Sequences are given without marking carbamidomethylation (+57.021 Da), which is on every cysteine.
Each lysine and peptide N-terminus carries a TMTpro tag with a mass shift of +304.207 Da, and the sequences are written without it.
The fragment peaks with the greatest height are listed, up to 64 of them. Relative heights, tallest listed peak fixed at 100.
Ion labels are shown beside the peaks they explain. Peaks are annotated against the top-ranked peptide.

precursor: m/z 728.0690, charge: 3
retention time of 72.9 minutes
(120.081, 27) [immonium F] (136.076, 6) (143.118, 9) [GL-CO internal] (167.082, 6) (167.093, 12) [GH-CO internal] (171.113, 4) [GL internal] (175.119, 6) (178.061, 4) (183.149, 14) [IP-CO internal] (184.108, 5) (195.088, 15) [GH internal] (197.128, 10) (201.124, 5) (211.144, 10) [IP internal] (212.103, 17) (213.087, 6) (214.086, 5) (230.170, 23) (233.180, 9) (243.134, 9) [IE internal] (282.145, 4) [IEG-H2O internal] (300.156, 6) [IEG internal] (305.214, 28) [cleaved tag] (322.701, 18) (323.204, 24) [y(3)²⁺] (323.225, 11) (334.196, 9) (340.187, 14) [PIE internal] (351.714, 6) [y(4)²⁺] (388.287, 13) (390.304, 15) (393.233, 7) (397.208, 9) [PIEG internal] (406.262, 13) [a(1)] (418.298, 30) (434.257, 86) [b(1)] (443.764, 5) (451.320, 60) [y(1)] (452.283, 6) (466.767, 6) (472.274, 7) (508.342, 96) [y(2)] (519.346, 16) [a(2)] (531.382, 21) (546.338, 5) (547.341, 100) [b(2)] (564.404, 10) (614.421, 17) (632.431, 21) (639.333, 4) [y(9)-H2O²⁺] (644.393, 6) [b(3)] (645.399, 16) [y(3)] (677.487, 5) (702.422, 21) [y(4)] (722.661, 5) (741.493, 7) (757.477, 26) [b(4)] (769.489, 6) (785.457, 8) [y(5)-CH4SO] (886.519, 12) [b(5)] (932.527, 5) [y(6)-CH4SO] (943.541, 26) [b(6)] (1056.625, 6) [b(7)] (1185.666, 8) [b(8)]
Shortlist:
1. EIPIEGLEFM[Oxidation]GHGK with an M+1 precursor 90%
2. LEPIWNEVGLEM[Oxidation]K 5%
Another sequence also explains some of the peaks.
Modifications: oxidation on M10
Chemical formula: C86[13C]14H159N19[15N]4O28S
Calculated mass: 2180.1797 Da
Explained intensity: 68%
Cleavages seen: 12 of 13
Residues the ladder does not order: F9-M10

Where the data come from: Taxonomy: Rattus norvegicus. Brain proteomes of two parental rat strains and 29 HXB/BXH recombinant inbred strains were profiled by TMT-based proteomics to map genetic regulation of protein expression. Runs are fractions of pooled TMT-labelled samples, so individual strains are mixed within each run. Experimental condition: material: whole brain. Proteins were digested with trypsin. Instrument: Orbitrap Fusion, HCD.